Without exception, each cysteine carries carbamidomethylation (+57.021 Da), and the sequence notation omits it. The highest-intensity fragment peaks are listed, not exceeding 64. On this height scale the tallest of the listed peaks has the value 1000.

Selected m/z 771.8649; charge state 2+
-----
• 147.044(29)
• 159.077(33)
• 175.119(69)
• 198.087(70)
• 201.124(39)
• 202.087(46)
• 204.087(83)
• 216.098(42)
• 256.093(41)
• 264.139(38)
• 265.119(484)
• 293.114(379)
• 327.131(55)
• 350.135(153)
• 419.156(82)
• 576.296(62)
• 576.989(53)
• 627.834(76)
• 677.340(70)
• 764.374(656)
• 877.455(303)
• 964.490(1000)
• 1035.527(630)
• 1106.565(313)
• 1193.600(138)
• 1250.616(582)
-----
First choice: YEGSAASISTCAGLR
Assignment confidence: 0.99
Modifications: only the fixed ones
Precursor error: +0.5 ppm
Cleavages seen: 10 of 14
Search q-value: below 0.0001
Protein: Disintegrin and metalloproteinase domain-containing protein 8 (Adam8, Q05910)
Protein positions: 112-126
Observed mass: 1541.715 Da
Order not fixed by the main ion series: Y1-E2, C11-L14
Interpreted peaks:
ion	m/z
int(SA)	159.077
y1	175.119
int(GSA-H2O)	198.087
int(SI)	201.124
int(GSA)	216.098
a2	265.119
b2	293.114
b3	350.135
b4-H2O	419.156
y5	576.296
y6	677.340
y7	764.374
y8	877.455
y9	964.490
y10	1035.527
y11	1106.565
y12	1193.600
y13	1250.616

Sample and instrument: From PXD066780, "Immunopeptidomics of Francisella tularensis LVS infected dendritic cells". The peptides were analyzed without enzymatic digestion. Data were collected on Q Exactive.